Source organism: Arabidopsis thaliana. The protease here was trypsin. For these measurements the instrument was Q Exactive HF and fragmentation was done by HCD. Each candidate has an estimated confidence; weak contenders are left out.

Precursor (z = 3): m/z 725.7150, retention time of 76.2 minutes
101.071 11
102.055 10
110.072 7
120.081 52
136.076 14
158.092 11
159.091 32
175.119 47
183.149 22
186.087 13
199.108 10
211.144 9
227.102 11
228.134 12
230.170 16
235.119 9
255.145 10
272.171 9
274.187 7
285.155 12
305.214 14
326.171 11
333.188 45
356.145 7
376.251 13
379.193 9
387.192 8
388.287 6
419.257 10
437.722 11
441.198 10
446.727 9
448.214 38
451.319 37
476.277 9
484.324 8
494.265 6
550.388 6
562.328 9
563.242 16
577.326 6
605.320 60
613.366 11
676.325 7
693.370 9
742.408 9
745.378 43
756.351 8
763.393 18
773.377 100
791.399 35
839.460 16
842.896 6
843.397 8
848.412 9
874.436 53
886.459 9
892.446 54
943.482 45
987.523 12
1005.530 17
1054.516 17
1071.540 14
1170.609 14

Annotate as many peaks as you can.
175.119 y1
333.188 y3
448.214 y4
563.242 y5
676.325 y6
773.377 y7
387.192 y7^2
886.459 y8
943.482 y9
1071.540 y10
1170.609 y11
419.257 b1
476.277 b2
605.320 b3
791.399 b4
892.446 b5
1005.530 b6
158.092 y1-NH3
756.351 y7-NH3
1054.516 y10-NH3
874.436 b5-H2O
987.523 b6-H2O
577.326 a3
183.149 int LP-CO
186.087 int QG
211.144 int LP
228.134 int VQ
285.155 int VQG
326.171 int PID
441.198 int PIDD
101.071 immonium Q
102.055 immonium E
159.091 immonium W
305.214 cleaved tag

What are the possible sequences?
[TMTpro]-NGEWTIVQGLPIDDASR (prob. 99%)

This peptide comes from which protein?
Malate dehydrogenase 2, cytoplasmic (MDH2, P57106), residues 294 to 310 (not unique: other genes encoding it, 2).